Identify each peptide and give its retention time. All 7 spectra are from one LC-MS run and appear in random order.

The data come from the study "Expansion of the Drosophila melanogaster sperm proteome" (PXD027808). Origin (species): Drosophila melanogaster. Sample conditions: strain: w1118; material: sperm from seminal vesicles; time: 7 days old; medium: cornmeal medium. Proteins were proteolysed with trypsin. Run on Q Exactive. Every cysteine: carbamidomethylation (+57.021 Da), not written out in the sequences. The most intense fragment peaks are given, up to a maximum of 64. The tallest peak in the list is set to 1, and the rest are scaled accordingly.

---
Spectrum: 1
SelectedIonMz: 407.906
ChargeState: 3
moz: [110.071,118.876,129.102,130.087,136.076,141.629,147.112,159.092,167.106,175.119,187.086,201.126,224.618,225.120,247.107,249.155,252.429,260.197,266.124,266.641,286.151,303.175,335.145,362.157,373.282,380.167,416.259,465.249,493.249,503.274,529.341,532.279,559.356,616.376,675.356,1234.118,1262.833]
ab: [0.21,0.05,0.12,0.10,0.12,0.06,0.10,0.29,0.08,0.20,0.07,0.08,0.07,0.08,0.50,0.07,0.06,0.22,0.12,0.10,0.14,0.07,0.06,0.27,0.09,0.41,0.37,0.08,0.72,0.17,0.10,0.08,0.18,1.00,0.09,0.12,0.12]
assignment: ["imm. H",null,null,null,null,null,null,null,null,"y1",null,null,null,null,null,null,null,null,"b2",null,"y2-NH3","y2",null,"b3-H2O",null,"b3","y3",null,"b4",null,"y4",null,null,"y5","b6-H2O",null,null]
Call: HQNILSLLQR
Probability correct: 99%
tR = 71.5 min

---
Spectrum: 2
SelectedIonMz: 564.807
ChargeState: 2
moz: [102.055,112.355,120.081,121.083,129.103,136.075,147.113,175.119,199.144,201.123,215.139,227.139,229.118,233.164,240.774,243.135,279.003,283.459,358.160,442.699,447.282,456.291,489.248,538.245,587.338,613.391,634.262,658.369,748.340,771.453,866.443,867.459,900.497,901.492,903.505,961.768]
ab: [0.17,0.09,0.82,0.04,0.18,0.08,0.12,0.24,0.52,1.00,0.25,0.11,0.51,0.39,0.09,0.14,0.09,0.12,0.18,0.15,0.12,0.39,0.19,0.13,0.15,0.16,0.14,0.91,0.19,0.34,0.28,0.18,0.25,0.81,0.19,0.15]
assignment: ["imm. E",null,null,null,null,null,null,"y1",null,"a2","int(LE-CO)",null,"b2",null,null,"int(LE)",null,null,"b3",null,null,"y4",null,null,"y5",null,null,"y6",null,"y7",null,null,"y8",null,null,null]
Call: DLEIAMPALR
Probability correct: 99%
tR = 76.3 min

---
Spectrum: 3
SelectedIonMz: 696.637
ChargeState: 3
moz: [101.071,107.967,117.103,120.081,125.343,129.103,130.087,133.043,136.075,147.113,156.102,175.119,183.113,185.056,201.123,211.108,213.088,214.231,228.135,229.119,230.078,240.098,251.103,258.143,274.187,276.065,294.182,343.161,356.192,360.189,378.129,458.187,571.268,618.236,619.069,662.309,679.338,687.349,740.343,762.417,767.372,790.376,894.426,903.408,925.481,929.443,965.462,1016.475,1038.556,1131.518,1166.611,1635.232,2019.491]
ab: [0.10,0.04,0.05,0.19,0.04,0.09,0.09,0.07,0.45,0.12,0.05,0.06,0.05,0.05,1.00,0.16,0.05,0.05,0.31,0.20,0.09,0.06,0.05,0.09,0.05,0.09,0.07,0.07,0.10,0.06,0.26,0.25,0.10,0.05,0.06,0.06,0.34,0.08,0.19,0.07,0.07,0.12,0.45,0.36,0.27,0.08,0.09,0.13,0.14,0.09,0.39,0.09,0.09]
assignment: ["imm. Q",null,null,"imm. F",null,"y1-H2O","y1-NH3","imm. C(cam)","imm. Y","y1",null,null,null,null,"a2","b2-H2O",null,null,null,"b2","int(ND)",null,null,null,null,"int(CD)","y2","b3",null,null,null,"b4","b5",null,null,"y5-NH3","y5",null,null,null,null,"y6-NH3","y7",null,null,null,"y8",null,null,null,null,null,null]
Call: DINDICDYNASQQEQFK
Probability correct: 99%
Probable co-eluting peptide: VQQLYEM[Oxidation]IVVR/2 at m/z 697.38, with y1 175.119, b2 228.135, y2 274.187, b3 356.192, y6 762.417, y7 925.481, y8 1038.556
tR = 62.1 min

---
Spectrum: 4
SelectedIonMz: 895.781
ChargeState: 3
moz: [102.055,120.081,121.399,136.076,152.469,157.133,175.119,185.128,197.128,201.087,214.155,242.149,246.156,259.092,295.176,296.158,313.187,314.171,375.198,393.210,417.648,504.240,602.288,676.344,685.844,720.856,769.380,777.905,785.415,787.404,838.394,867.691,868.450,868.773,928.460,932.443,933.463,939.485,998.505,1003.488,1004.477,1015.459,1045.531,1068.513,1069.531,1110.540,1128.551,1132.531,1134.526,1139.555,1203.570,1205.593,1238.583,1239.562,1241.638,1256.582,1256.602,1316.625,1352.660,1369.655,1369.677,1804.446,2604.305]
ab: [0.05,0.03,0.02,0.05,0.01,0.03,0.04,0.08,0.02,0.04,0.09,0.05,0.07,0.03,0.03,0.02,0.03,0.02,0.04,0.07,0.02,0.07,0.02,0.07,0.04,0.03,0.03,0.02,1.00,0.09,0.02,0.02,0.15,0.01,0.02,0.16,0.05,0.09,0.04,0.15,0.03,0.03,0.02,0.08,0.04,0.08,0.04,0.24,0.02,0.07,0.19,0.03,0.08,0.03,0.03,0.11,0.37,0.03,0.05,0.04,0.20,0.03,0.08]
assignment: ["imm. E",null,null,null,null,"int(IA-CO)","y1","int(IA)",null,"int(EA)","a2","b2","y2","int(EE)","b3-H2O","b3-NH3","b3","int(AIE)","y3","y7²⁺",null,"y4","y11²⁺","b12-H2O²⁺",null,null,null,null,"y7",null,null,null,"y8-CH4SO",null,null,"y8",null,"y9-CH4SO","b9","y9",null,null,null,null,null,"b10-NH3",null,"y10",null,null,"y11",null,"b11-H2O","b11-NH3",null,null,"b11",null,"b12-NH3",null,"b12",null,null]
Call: QIAIEKDEAEEILAEAM[Oxidation]PALEEAR
Probability correct: 99%
tR = 81.9 min

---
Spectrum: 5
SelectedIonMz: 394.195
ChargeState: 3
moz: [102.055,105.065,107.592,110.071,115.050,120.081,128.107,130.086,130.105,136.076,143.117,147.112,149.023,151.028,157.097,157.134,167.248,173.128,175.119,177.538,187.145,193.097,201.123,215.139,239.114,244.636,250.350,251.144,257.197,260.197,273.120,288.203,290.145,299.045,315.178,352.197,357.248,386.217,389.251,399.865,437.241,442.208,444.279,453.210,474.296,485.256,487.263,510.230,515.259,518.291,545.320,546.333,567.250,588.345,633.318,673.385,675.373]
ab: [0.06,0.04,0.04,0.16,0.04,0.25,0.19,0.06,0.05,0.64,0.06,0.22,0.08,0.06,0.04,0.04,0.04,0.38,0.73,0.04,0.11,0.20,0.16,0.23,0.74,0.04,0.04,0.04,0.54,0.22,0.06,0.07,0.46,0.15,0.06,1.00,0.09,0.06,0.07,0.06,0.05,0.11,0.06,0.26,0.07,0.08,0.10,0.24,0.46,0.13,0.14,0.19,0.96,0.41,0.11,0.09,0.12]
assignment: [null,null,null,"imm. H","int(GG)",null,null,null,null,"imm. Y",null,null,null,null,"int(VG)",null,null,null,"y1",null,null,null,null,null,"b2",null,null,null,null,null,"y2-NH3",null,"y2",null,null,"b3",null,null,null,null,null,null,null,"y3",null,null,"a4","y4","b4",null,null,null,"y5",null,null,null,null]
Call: THLYVGGYDR
Probability correct: 99%
tR = 47.1 min

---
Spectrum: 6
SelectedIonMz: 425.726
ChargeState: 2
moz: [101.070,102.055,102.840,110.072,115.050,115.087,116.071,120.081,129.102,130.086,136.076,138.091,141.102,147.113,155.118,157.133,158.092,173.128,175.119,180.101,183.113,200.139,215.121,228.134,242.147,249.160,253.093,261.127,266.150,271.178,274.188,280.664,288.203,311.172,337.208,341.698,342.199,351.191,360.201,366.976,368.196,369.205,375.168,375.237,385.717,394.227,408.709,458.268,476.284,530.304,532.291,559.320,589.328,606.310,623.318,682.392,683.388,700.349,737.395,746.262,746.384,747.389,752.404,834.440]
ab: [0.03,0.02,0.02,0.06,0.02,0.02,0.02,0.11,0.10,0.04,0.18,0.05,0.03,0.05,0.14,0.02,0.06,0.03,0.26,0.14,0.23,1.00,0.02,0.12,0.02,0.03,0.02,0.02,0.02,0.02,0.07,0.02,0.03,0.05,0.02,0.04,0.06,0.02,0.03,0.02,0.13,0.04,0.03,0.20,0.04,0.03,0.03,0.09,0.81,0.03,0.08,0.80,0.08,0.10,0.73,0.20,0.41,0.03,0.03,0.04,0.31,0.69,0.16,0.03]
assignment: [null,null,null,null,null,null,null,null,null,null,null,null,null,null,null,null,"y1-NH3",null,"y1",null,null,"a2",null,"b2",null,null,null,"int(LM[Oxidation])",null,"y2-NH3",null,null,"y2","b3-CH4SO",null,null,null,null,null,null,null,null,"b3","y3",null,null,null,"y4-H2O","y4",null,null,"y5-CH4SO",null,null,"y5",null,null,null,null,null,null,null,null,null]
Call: NLM[Oxidation]TSLR
Probability correct: 99%
tR = 40.9 min

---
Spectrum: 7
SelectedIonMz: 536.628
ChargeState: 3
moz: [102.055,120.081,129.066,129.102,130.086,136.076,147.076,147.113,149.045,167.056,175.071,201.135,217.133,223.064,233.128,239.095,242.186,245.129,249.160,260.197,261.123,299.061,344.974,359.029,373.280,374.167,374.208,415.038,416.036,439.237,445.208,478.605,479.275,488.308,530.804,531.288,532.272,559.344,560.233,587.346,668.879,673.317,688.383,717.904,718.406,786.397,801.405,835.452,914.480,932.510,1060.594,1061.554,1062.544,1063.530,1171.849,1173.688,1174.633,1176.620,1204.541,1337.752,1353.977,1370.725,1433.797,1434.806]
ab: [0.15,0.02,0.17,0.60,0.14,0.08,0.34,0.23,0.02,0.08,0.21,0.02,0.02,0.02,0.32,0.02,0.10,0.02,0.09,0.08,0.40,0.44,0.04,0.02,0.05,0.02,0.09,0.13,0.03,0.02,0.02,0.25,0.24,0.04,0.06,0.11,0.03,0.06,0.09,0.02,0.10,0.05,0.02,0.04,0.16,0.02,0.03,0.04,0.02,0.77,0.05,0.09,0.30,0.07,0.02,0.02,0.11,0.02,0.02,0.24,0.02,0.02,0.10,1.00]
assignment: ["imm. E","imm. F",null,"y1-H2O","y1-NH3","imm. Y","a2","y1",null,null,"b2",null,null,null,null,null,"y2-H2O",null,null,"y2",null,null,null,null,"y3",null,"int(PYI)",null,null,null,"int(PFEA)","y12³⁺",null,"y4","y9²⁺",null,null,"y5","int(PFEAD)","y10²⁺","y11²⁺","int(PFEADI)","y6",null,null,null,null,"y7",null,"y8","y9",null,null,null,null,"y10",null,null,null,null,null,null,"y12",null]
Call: SSPYIKPFEADIIK
Probability correct: 99%
tR = 67.9 min